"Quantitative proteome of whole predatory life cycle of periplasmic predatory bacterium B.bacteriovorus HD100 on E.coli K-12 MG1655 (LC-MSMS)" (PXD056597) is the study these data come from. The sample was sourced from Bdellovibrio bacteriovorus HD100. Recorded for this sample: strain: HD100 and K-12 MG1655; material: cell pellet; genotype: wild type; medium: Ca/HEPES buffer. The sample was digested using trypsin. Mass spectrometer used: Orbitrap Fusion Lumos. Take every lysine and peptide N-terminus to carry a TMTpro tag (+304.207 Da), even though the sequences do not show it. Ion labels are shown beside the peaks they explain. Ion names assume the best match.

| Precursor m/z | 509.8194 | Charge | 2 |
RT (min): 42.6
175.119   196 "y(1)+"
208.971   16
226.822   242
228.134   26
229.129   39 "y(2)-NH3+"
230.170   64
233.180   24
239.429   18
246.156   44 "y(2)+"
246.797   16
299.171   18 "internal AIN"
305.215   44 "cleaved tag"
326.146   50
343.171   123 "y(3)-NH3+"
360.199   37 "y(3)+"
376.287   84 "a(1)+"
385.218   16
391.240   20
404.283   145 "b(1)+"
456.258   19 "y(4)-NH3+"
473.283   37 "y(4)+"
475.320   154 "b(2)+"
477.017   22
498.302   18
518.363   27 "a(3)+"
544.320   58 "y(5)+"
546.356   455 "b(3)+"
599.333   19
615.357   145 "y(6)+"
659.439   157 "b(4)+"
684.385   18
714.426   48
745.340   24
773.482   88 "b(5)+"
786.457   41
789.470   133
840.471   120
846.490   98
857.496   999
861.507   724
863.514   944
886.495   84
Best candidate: VAAINAR 0.50; or VAALNAR 0.50
The I/L forms fit the peaks equally well.
Observed mass: 1017.624 Da